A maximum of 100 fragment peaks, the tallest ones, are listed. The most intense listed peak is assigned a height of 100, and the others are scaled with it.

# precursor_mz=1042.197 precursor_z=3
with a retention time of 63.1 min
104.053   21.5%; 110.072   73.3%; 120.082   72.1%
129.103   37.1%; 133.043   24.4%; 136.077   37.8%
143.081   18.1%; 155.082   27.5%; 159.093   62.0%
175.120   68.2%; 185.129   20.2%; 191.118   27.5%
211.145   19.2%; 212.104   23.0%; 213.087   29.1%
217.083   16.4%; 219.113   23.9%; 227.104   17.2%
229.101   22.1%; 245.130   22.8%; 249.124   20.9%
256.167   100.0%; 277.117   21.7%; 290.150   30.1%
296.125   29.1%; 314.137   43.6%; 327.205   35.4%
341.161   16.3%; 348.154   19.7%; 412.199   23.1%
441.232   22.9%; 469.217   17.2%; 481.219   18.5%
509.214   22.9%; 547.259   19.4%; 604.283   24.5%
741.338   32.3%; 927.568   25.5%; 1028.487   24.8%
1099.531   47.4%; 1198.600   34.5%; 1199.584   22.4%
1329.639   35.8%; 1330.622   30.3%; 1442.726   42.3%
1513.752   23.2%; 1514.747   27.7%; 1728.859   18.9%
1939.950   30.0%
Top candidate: AAIAFEGPGWANPDTLALMVASSIHGAWDR - 99%
PTMs: none
Chemical formula: C141H210N38O41S
Theoretical neutral mass: 3123.5236 Da
Bond coverage: 15 of 29
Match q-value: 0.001
Neutral mass: 3123.569 Da
Assigned peaks:
  104.053 imm. M
  110.072 imm. H
  120.082 imm. F
  143.081 b2
  155.082 GP internal
  159.093 imm. W
  175.120 y1
  185.129 AI internal
  191.118 AF-CO internal
  212.104 NP internal
  213.087 PD internal
  217.083 DT internal
  219.113 AF internal
  245.130 LM internal
  249.124 FE-CO internal
  256.167 b3
  277.117 FE internal
  290.150 y2
  296.125 PDT-H2O internal
  314.137 PDT internal
  327.205 b4
  341.161 PGW internal
  348.154 AFE internal
  412.199 PGWA internal
  469.217 WANP internal
  547.259 y4
  604.283 y5
  741.338 y6
  1028.487 y9
  1099.531 y10
  1198.600 y11
  1329.639 y12
  1442.726 y13
  1513.752 y14
  1514.747 y14 isotope
  1939.950 y18

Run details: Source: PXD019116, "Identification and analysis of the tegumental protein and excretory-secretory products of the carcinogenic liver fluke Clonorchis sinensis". Organisms in this study: Rattus norvegicus and Clonorchis sinensis. Proteome characterisation of adult Clonorchis sinensis liver flukes, a carcinogenic parasite, to find excretory-secretory products, tegument proteins and outer surface proteins. Three fractions were each analysed once: 6-h culture supernatant, sequentially extracted tegument, and surface-biotinylated proteins purified by streptavidin. Conditions of this sample: time: adult stage. Proteolysis: trypsin. Source instrument: LTQ Orbitrap Elite.